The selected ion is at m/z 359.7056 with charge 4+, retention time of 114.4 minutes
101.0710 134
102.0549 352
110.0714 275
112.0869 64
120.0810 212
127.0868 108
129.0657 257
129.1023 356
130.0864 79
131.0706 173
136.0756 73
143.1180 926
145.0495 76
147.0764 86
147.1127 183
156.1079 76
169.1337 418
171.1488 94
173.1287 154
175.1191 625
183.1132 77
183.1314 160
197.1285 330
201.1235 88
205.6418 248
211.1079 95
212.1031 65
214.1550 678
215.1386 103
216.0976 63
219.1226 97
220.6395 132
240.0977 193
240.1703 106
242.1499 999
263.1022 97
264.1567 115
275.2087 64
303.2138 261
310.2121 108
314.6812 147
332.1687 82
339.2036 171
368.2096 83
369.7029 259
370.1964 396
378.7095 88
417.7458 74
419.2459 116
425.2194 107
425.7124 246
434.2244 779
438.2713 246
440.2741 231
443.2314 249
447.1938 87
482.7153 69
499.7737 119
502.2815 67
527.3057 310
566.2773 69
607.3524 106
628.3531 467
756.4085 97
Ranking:
  [+57.0215]-IAPVIEQTSHKR, probability 70%
Peak labels:
mz,ion
101.0710,Q immonium
102.0549,E immonium
110.0714,H immonium
112.0869,R-17 immonium
143.1180,a1
169.1337,internal PV-28
175.1191,y1
197.1285,internal PV
214.1550,a2
220.6395,y3(2+)
242.1499,b2
264.1567,y4(2+)
303.2138,y2
310.2121,internal PVI
314.6812,y5(2+)
339.2036,b3
369.7029,y6-18(2+)
370.1964,y6-17(2+)
378.7095,y6(2+)
434.2244,y7-18(2+)
438.2713,b4
440.2741,y3
443.2314,y7(2+)
499.7737,y8(2+)
527.3057,y4
628.3531,y5
756.4085,y6

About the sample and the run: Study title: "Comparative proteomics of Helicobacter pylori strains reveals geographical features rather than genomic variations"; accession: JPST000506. Experimental condition: organism: Helicobacter pylori. The protease used was trypsin.